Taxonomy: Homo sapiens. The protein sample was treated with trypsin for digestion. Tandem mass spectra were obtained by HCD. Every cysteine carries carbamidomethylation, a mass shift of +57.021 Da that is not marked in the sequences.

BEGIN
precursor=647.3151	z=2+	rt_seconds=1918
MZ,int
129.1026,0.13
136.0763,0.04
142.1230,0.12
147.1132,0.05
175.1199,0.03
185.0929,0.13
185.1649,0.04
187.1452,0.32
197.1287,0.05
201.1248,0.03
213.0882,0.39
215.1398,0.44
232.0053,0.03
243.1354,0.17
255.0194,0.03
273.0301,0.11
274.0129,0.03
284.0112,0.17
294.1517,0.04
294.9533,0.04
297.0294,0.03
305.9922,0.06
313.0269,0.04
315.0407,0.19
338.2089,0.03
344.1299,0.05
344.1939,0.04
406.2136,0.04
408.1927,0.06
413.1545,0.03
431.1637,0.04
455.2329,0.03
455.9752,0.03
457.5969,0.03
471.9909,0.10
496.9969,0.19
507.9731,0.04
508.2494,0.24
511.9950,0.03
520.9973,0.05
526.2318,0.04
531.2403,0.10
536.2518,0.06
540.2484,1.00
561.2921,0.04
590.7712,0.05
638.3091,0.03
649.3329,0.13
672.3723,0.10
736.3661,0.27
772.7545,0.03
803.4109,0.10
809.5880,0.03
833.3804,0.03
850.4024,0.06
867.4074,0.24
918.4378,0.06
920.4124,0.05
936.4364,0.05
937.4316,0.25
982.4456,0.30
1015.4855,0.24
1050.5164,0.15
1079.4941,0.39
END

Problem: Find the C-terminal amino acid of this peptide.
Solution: K, lysine.

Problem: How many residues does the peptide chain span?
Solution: The peptide is 11 residues long.

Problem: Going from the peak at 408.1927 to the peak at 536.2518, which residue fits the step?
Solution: Here the gap is 128.0591, a match for glutamine (Q) with its residue mass of 128.0586.

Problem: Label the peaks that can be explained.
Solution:
540.2484 → y9(2+)
215.1398 → b2
213.0882 → int. PD
1079.4941 → y9
187.1452 → a2
982.4456 → y8
736.3661 → y6
867.4074 → y7
508.2494 → y9-64(2+)
1015.4855 → y9-64
129.1026 → y1-18
649.3329 → y5
185.0929 → int. PD-28
531.2403 → y9-18(2+)
803.4109 → y7-64
672.3723 → y6-64
408.1927 → y3
536.2518 → y4
918.4378 → y8-64
344.1299 → int. PDM
590.7712 → y10(2+)
147.1132 → y1
197.1287 → b2-18
431.1637 → int. PDMS
344.1939 → y3-64
294.1517 → y2
638.3091 → precursor-18(2+)
201.1248 → int. SL

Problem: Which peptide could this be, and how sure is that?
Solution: ITPDMSLQNM(ox)K [0.99]

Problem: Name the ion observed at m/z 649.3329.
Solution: At m/z 649.3329 the ion is y5, which denotes the last 5 residues (LQNMK), charge 1+.

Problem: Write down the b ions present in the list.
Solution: b2.

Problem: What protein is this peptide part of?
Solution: RANBP2-like and GRIP domain-containing protein 1 (RGPD1, P0DJD0), residues 1395 to 1405; number of other genes with the same peptide: 5.

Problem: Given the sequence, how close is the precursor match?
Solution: A theoretical m/z of 647.3125 puts the error at +4.0 ppm.